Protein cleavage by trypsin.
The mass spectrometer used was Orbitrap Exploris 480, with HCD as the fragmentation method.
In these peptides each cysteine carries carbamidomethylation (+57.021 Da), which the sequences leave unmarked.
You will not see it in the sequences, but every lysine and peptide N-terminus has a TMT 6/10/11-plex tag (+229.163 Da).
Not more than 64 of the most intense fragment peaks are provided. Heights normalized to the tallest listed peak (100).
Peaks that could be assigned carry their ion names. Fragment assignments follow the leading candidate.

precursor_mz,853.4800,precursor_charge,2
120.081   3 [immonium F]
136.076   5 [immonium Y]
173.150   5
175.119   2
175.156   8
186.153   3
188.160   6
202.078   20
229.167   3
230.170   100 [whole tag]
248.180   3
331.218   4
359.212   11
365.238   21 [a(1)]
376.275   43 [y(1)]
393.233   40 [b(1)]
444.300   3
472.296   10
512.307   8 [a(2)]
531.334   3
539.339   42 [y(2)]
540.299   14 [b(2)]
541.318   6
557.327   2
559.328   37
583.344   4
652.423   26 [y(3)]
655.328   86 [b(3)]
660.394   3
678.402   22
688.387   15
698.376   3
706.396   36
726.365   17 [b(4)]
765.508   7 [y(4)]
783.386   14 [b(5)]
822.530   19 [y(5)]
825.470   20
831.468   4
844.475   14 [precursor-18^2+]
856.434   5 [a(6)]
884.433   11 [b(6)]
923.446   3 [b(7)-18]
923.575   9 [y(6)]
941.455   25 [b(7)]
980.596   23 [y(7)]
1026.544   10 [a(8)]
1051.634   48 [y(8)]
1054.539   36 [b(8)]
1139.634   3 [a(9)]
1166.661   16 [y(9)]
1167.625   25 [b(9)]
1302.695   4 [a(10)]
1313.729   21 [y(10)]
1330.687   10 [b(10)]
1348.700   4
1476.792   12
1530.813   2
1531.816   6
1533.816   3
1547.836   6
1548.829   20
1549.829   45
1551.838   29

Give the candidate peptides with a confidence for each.
  YFDAGTGLLYK: 99%